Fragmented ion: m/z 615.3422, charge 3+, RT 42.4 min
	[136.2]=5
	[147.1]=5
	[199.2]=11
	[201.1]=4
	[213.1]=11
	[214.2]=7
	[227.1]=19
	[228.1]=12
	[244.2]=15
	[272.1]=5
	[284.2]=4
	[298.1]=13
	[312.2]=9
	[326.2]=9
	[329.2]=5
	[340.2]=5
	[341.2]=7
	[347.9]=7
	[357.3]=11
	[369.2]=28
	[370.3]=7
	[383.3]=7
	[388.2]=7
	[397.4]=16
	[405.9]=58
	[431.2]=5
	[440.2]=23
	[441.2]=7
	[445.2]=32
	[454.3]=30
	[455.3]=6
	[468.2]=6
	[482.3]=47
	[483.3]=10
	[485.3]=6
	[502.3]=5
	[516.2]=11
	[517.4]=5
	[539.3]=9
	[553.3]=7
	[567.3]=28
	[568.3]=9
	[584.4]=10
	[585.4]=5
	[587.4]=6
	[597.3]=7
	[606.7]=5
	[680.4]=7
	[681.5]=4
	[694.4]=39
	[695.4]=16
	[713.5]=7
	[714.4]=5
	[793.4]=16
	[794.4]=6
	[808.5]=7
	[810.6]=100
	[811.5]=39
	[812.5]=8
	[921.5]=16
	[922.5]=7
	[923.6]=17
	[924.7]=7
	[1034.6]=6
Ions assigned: y1 +K = 147.1 | y2 +P = 244.2 | y3 +L = 357.3 | y4 +Q = 485.3 | y5 +V = 584.4 | y6 +E = 713.5 | y7 +P = 810.6 | y7 2+ = 405.9 | y8 +L = 923.6 | b2 +PE = 227.1 | b3 +A = 298.1 | b4 +A = 369.2 | b5 +I = 482.3 | b7 +PD = 694.4 | b8 +V = 793.4 | b8 2+ = 397.4 | b9 +Q = 921.5 | b13 2+ = 680.4 | b8-H2O 2+ = 388.2 | a2 = 199.2 | a4 = 341.2 | b4 13C = 370.3 | b5 13C = 483.3 | y5 13C = 585.4 | b7 13C = 695.4 | b8 13C = 794.4 | y7 13C = 811.5 | b9 13C = 922.5 | y8 13C = 924.7
First choice: PEAAIPDVQLPEVQLPK, confident
Formula: C84H138N20O26
Mass error: -2.4 ppm
From protein: Periaxin (Prx, O55103)
Residues: 457-473
Organism: Mus musculus
Order not shown by the fragments: P1-E2, P6-D7

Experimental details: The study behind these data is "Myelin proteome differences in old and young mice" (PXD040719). Source species: Mus musculus. The protease here was trypsin. Data were collected with HCD fragmentation on Orbitrap Fusion Lumos. MS2 resolution: low (0.5 m/z tolerance).